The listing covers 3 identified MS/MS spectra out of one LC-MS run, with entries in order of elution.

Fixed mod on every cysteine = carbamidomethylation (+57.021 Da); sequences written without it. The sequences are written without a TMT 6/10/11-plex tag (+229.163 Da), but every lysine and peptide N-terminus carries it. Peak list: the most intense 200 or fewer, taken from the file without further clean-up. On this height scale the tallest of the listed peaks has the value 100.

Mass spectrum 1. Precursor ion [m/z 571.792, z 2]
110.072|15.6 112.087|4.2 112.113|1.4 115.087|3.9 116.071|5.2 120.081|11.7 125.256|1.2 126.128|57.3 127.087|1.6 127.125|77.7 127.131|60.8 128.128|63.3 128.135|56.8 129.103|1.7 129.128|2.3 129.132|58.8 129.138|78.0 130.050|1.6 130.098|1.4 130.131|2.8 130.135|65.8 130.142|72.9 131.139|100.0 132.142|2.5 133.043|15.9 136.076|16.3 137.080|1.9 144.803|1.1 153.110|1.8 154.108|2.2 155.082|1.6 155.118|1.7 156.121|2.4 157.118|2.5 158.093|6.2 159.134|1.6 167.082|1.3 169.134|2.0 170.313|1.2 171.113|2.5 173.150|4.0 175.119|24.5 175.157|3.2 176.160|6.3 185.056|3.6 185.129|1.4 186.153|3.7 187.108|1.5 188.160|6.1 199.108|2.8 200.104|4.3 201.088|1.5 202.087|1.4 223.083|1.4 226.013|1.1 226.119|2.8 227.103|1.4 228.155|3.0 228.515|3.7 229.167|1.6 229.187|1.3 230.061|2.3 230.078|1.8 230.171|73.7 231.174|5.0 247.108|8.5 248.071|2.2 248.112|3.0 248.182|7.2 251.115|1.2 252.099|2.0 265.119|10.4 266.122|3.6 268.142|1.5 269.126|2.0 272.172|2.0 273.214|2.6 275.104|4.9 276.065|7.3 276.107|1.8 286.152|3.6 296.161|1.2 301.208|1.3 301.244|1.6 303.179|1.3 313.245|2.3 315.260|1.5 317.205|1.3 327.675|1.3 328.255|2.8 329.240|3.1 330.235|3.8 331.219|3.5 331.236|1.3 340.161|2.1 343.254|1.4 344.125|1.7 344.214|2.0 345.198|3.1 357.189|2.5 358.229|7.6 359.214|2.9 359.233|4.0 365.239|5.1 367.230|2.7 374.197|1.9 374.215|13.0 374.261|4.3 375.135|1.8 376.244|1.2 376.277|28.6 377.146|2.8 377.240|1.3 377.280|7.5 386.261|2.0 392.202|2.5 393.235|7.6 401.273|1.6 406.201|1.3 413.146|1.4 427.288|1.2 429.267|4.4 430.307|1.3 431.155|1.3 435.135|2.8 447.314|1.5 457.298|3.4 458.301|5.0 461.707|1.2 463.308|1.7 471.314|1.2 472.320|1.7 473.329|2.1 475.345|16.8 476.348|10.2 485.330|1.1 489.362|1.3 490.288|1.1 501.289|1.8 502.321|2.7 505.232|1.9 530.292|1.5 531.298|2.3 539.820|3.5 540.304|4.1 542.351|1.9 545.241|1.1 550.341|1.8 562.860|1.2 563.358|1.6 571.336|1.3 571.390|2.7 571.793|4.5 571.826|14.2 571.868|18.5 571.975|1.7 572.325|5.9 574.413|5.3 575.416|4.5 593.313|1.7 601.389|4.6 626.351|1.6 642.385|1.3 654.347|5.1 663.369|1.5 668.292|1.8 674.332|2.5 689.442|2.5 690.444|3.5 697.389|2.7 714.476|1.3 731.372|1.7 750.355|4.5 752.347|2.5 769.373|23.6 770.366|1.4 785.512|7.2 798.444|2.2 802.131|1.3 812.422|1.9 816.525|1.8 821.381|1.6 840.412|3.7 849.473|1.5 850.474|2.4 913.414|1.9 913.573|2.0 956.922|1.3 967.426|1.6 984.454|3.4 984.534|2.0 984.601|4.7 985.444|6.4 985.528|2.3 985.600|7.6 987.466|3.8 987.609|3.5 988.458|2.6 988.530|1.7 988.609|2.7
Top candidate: YFNDAQR, 95%
PTMs: only the fixed ones; Stretches of unproven order: none
Labelled peaks: 131.139 reporter, 129.138 reporter, 127.125 reporter, 230.171 tag ion, 130.142 reporter, 130.135 reporter, 128.128 reporter, 127.131 reporter, 129.132 reporter, 126.128 reporter, 128.135 reporter, 175.119 y1, 769.373 b4, 136.076 Y immonium, 374.215 y3, 120.081 F immonium, 393.235 b1, 158.093 y1-NH3, 365.239 a1, 654.347 b3, 231.174 tag ion M+1, 750.355 y6, 571.793 prec^2, 112.087 R-NH3 immonium, 540.304 b2, 840.412 b5, 286.152 y2-NH3, 377.146 int(FND), 130.131 reporter, 752.347 b4-NH3, 132.142 reporter M+1, 357.189 y3-NH3, 129.128 reporter, 137.080 Y immonium M+1, 626.351 a3, 303.179 y2

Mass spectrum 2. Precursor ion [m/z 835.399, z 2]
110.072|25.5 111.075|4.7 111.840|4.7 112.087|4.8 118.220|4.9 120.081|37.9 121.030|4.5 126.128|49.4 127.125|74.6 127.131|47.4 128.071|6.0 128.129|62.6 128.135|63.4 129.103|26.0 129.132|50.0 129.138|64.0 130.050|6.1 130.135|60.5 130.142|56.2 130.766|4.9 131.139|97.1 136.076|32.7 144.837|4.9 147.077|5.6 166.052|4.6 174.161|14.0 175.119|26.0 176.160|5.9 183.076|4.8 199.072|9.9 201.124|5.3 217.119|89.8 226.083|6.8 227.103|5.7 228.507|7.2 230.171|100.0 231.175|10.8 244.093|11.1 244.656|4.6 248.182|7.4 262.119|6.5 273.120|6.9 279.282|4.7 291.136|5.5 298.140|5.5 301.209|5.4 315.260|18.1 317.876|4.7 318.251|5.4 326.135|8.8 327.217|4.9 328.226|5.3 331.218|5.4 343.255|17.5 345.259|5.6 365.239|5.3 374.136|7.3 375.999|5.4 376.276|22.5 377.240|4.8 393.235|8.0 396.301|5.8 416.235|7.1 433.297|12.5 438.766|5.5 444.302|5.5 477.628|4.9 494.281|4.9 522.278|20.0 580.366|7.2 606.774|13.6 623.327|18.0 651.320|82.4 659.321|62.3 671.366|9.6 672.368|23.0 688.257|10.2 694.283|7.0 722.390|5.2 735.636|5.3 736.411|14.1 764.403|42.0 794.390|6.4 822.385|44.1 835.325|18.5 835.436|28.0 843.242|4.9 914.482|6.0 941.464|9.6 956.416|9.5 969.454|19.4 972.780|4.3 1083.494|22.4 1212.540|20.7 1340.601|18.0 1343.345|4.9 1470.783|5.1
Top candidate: GEQDYFNEAGIPT, 99%
PTMs: only the fixed ones; Species: Saccharomyces cerevisiae; Stretches of unproven order: G1-E2, Q3-D4, A9-G10, P12-T13
Labelled peaks: 230.171 tag ion, 131.139 reporter, 217.119 y2, 127.125 reporter, 129.138 reporter, 128.135 reporter, 128.129 reporter, 659.321 b4, 130.135 reporter, 130.142 reporter, 129.132 reporter, 126.128 reporter, 127.131 reporter, 822.385 b5, 120.081 F immonium, 136.076 Y immonium, 1083.494 b7, 1212.540 b8, 969.454 b6, 1340.601 b10, 231.175 tag ion M+1, 941.464 a6, 416.235 b2, 794.390 a5

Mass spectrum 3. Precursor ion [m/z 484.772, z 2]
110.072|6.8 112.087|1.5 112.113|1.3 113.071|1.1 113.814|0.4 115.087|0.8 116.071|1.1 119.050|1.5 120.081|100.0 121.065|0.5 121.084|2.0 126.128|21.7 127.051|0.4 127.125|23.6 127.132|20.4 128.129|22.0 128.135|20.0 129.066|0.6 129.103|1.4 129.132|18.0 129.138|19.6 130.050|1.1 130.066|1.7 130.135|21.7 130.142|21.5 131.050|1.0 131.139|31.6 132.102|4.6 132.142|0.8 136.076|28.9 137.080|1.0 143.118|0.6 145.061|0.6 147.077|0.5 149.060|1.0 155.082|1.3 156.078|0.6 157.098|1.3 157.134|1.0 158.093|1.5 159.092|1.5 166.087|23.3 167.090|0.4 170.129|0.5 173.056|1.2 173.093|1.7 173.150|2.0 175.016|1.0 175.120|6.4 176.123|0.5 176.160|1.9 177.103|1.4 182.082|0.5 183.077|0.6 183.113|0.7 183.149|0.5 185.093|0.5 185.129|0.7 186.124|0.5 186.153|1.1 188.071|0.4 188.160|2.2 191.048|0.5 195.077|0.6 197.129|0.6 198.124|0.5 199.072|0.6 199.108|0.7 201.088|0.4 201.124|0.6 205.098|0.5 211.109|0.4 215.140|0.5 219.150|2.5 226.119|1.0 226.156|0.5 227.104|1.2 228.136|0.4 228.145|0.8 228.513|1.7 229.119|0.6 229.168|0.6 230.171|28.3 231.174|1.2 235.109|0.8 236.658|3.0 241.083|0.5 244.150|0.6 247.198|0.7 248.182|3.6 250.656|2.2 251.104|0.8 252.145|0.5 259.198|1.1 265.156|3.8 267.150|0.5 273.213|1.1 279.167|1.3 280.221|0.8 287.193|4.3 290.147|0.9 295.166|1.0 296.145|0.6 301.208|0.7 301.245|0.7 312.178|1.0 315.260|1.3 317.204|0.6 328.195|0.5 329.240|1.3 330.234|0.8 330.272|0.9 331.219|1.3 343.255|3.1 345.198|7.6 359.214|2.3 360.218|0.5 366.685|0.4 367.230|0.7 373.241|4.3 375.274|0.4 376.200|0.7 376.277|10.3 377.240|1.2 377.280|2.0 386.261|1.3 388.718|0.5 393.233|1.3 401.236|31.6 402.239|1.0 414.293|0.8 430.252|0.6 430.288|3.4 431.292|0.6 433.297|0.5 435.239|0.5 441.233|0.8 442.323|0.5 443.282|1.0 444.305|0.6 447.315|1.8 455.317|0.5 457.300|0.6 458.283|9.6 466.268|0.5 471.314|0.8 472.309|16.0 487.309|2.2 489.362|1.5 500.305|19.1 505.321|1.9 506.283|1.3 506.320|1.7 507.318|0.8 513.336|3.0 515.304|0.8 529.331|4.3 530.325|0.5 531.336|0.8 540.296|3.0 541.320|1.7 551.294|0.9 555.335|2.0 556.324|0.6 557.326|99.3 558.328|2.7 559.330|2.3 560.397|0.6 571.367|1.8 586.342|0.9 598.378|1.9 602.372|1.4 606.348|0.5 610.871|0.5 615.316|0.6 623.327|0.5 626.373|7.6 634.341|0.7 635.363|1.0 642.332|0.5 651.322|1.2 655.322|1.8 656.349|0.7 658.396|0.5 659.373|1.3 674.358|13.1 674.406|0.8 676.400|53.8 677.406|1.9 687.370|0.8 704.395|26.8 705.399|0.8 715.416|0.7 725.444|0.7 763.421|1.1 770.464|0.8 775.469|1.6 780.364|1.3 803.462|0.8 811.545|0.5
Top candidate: GNVGFVF, 98%
PTMs: only the fixed ones; Species: Saccharomyces cerevisiae; Stretches of unproven order: none
Labelled peaks: 120.081 F immonium, 557.326 b4, 676.400 a5, 131.139 reporter, 401.236 b2, 230.171 tag ion, 704.395 b5, 127.125 reporter, 166.087 y1, 128.129 reporter, 126.128 reporter, 130.135 reporter, 130.142 reporter, 127.132 reporter, 128.135 reporter, 129.138 reporter, 500.305 b3, 129.132 reporter, 472.309 a3, 287.193 b1, 373.241 a2, 529.331 a4, 265.156 y2, 540.296 b4-NH3, 558.328 b4 M+1, 121.084 F immonium M+1, 677.406 a5 M+1, 775.469 a6, 177.103 int(GF-CO), 129.103 int(VG-CO), 157.098 int(VG), 231.174 tag ion M+1, 259.198 a1, 402.239 b2 M+1, 132.142 reporter M+1, 687.370 b5-NH3, 803.462 b6, 705.399 b5 M+1, 205.098 int(GF), 167.090 y1 M+1

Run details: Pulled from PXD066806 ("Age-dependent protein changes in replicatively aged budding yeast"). The sample is from Saccharomyces cerevisiae. The study asks which nuclear proteins change in abundance in the earliest stages of replicative aging in budding yeast. Nuclei from young daughter cells (about 0-2 generations) and moderately aged mother cells (about 6-7 generations) from mini-chemostat aging devices were compared by TMT proteomics, with 5 biological replicates per group multiplexed together. Conditions of this sample: strain: BY4743 (diploid); material: isolated nuclei. Digestion of the proteins employed trypsin. Instrument: Q Exactive.